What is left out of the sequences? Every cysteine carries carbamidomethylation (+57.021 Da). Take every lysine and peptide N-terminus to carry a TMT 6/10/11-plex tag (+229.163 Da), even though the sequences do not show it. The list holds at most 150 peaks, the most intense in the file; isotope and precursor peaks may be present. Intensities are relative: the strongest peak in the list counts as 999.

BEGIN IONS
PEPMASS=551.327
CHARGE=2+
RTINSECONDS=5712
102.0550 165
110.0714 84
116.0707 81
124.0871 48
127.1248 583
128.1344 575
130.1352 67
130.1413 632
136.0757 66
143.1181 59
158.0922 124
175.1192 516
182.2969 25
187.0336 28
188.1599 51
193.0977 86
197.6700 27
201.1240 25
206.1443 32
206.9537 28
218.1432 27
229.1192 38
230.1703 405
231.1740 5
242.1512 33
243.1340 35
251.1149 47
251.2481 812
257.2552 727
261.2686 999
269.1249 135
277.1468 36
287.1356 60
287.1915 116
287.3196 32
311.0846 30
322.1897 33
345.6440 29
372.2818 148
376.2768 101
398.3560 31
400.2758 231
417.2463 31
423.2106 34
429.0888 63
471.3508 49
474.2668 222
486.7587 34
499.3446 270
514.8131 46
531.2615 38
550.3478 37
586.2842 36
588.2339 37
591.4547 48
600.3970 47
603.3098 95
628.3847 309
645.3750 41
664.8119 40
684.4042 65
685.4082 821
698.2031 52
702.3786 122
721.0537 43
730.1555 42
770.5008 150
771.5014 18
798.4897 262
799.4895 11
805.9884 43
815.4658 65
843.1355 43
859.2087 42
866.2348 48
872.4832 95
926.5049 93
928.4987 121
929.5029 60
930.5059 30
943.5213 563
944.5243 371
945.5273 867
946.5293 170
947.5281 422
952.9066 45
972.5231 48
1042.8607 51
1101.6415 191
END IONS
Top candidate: GLVEGLER [firm]
Molecular formula: C45[13C]4H85N12[15N]O15 | Calculated monoisotopic mass: 1100.6393 Da | Matched intensity: 45% | Observed mass: 1100.639 Da | Residues the ladder does not order: none
Peak annotations: 175.1192 -> y1, 417.2463 -> y3, 474.2668 -> y4, 603.3098 -> y5, 702.3786 -> y6, 815.4658 -> y7, 287.1915 -> b1, 400.2758 -> b2, 499.3446 -> b3, 628.3847 -> b4, 685.4082 -> b5, 798.4897 -> b6, 158.0922 -> y1-NH3, 287.1356 -> y2-NH3, 586.2842 -> y5-NH3, 372.2818 -> a2, 471.3508 -> a3, 770.5008 -> a6, 1101.6415 -> parent, 102.0550 -> E immonium, 230.1703 -> tag ion, 127.1248 -> reporter ion, 128.1344 -> reporter ion, 130.1352 -> reporter ion, 130.1413 -> reporter ion, 231.1740 -> tag ion M+1, 771.5014 -> a6 M+1, 799.4895 -> b6 M+1

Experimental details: The sample was prepared from Mytilus galloprovincialis. Conditions of this sample: run type: fraction series; material: gills; mixed conditions: control, solvent control (acetone) and TDCPP 10 µg/L at 7 and 28 days; extract: high pH reversed-phase peptide fraction; fraction: fraction 3. Protease: trypsin. What were the spectra measured on? LTQ Orbitrap Elite.